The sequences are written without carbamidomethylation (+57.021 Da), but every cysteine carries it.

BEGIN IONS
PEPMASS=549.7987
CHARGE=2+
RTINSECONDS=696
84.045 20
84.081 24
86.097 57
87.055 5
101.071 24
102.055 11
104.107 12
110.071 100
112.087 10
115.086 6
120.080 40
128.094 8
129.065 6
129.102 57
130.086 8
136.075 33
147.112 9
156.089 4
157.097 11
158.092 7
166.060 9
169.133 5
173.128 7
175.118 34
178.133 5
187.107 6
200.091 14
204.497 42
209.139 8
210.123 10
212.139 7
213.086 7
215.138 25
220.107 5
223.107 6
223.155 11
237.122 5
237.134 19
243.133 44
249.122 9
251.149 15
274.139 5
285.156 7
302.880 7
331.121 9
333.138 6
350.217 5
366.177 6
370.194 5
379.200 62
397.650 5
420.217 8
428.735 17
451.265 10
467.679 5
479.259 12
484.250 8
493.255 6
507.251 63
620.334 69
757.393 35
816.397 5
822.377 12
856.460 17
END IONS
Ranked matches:
#1 LEVHLSSGTR [99%]
Molecular formula: C46H79N15O16; Monoisotopic mass: 1097.5829 Da; Mass error: -0.1 ppm; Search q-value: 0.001; Protein: Laminin subunit alpha-2 (Lama2, Q60675)
Fragment matches: y1 (175.118); y4 (420.217); y5 (507.251); y6 (620.334); y7 (757.393); y7++ (379.200); y8 (856.460); y8++ (428.735); y9++ (493.255); b2 (243.133); b4 (479.259); y1-NH3 (158.092); y7-H2O++ (370.194); y9-H2O++ (484.250); a2 (215.138); a4 (451.265); int. VH-CO (209.139); int. HL-CO (223.155); int. VH (237.134); int. HL (251.149); int. SSGT (333.138); int. VHL (350.217); int. EVH (366.177); imm E-H2O (84.045); imm L/I (86.097); imm E (102.055); imm H (110.071); imm R-NH3 (112.087)

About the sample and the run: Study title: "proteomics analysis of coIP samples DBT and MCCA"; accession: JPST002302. Organism: Mus musculus. Experimental condition: genotype: wild type; treatment: anti-MCCA antibody pull-down. The digest was prepared with trypsin. Instrument and fragmentation method: Q Exactive, HCD.